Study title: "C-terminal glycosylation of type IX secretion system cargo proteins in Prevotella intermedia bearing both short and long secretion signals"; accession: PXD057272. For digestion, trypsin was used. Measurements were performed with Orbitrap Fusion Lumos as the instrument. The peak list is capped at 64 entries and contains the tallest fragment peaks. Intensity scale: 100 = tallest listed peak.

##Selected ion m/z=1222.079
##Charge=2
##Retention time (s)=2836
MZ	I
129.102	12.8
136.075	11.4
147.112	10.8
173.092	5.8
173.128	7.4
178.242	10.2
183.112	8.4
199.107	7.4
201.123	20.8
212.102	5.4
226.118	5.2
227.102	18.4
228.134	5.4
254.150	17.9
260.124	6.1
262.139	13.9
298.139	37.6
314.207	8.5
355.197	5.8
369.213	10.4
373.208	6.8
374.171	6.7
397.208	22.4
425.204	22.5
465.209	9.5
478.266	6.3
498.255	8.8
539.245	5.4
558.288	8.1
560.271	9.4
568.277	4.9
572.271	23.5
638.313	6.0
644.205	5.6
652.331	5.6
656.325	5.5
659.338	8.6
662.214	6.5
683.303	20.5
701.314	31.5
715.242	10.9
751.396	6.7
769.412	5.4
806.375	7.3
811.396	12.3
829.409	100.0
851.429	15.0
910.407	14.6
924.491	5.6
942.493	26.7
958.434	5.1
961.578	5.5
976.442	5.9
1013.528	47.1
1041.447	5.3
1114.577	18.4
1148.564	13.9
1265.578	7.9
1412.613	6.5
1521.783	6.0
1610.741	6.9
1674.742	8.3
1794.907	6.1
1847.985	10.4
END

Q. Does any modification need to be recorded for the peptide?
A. Yes; oxidation on M11 and trioxidation on C12.

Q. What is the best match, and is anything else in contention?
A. ISATPEAVYVM[Oxidation]C[Trioxidation]TAIKEFYDK (very likely)

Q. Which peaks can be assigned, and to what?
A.
129.102 y1-H2O
136.075 imm Y
147.112 y1
173.092 int. AT
173.128 a2
183.112 b2-H2O
199.107 int. TP
201.123 b2
227.102 int. PE
254.150 b3-H2O
260.124 int. SAT
262.139 y2
298.139 int. PEA
355.197 b4-H2O
373.208 b4
397.208 int. PEAV
425.204 y3
560.271 int. PEAVY
568.277 int. KEFY
572.271 y4
652.331 b7-H2O
659.338 int. PEAVYV
683.303 y5-H2O
701.314 y5
751.396 b8-H2O
769.412 b8
811.396 y6-H2O
829.409 y6
924.491 y7-H2O
942.493 y7
1013.528 y8
1114.577 y9
1265.578 y10
1412.613 y11
1610.741 y13-CH4SO
1674.742 y13

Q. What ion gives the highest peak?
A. At m/z 829.409 the ion is y6, which denotes the last 6 residues (KEFYDK), charge 1+.